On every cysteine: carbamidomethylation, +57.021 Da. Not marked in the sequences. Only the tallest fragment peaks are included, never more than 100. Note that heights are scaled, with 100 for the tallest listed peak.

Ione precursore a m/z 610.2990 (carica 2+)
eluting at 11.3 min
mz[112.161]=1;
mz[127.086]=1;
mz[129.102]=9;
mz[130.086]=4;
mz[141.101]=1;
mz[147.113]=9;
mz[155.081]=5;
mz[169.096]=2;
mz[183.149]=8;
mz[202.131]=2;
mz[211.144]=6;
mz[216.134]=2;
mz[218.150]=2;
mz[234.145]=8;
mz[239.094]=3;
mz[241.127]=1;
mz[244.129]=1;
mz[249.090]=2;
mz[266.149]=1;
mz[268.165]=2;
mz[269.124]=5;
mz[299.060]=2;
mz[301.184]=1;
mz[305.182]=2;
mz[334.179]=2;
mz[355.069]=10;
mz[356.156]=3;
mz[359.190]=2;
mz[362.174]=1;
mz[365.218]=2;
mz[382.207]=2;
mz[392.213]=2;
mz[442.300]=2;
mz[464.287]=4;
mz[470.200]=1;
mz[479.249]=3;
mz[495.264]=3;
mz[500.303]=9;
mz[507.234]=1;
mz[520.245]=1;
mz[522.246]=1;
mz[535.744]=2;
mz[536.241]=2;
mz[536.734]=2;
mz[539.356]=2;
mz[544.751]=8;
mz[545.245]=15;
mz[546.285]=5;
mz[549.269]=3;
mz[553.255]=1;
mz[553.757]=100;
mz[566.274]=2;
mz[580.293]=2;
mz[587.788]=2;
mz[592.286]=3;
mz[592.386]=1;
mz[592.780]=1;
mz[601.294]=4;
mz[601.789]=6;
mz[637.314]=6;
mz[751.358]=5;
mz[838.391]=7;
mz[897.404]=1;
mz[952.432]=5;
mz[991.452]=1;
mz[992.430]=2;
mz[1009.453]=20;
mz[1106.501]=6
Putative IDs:
1. LPGNSNGTSSASK (secure)
Modifications: none | Precursor error: -0.5 ppm | Matched intensity: 76% | Bonds covered: 12 of 12 | Protein's organism: Marchantia polymorpha | Observed mass: 1218.583 Da
Assignments: 127.086 -> internal PG-CO, 129.102 -> y1-H2O, 130.086 -> y1-NH3, 147.113 -> y1, 155.081 -> internal PG, 183.149 -> a2, 211.144 -> b2, 216.134 -> y2-H2O, 234.145 -> y2, 268.165 -> b3, 269.124 -> internal PGN, 305.182 -> y3, 356.156 -> internal PGNS, 382.207 -> b4, 392.213 -> y4, 470.200 -> internal PGNSN, 479.249 -> y5, 544.751 -> y12-H2O(2+), 545.245 -> y12-NH3(2+), 553.757 -> y12(2+), 580.293 -> y6, 601.294 -> parent-H2O(2+), 601.789 -> parent-NH3(2+), 637.314 -> y7, 751.358 -> y8, 838.391 -> y9, 897.404 -> b10-H2O, 952.432 -> y10, 991.452 -> y11-H2O, 992.430 -> y11-NH3, 1009.453 -> y11, 1106.501 -> y12

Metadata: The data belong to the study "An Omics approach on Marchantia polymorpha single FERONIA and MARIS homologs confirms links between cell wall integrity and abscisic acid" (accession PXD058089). The biological material was derived from Marchantia polymorpha. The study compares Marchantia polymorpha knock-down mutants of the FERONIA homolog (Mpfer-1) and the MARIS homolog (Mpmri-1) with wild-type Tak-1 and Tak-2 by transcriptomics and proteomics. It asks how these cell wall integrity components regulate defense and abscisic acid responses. Sample details: run type: fraction series; material: thallus with rhizoids; pooled conditions: Tak-1, Tak-2, Mpfer-1, Mpmri-1; extract: strong cation exchange fractionation; fraction: SCX fraction 5. The protein sample was treated with trypsin for digestion. Instrument: Q Exactive Plus (fragmentation by HCD).